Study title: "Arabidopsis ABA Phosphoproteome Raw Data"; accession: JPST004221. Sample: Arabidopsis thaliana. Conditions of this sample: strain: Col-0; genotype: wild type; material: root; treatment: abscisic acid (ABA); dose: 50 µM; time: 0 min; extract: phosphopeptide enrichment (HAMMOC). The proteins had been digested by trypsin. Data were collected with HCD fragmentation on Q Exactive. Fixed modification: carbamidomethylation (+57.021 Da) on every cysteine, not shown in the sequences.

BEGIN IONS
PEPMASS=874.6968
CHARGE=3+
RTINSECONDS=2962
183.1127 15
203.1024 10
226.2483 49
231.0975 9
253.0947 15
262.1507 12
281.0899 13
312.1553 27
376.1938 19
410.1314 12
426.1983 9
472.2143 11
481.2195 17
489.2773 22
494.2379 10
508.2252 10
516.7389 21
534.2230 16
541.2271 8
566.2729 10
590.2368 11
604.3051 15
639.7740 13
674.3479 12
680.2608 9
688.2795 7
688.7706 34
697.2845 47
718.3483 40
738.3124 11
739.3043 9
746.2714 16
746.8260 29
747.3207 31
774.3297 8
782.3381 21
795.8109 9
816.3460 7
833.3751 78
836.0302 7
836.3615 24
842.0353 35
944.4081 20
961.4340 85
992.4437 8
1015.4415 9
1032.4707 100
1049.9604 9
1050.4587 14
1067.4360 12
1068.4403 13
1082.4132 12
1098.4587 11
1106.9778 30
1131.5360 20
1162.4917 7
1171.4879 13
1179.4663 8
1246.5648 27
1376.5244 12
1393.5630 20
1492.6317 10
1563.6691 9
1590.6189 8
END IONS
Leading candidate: S(+79.97)LENDNGSHENVDVAQDNDLNSR
Estimated probability: 99%
Not ruled out: none
PTMs: phosphorylation on S1
Calculated mass: 2621.0627 Da
Error: +2.2 ppm
Explained intensity: 77%
Backbone bonds with an ion: 14 of 22
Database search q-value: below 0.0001
Order not shown by the fragments: S1-L2, N6-V12, S22-R23
What each peak is: y9 at 1032.4707; y8 at 961.4340; y7 at 833.3751; b13-H3PO4++ at 697.2845; y6 at 718.3483; precursor-H3PO4+++ at 842.0353; y20++ at 1106.9778; b14-H3PO4++ at 746.8260; b3-H3PO4 at 312.1553; y11 at 1246.5648; y4 at 489.2773; y9++ at 516.7389; b15-H3PO4++ at 782.3381; b13-H3PO4 at 1393.5630; y8-NH3 at 944.4081; y10 at 1131.5360; y3 at 376.1938; y8++ at 481.2195; b13++ at 746.2714; a2 at 253.0947; y5 at 604.3051; b2-H3PO4 at 183.1127; y19++ isotope at 1050.4587; b2 at 281.0899; y21++ at 1171.4879; b12-H3PO4++ at 639.7740; b3 at 410.1314; b12 at 1376.5244; y2 at 262.1507; y20-NH3++ at 1098.4587; b11-H3PO4++ at 590.2368; y8-H2O++ at 472.2143; y10++ at 566.2729; b14-H3PO4 at 1492.6317; y9-NH3++ at 508.2252; y19++ at 1049.9604; y9-NH3 at 1015.4415; b14++ at 795.8109; b4-H3PO4 at 426.1983; b15-H3PO4 at 1563.6691; y18++ at 992.4437; b5-H3PO4 at 541.2271; b11-H3PO4 at 1179.4663; b14 at 1590.6189; y21-H2O++ at 1162.4917; y7-NH3 at 816.3460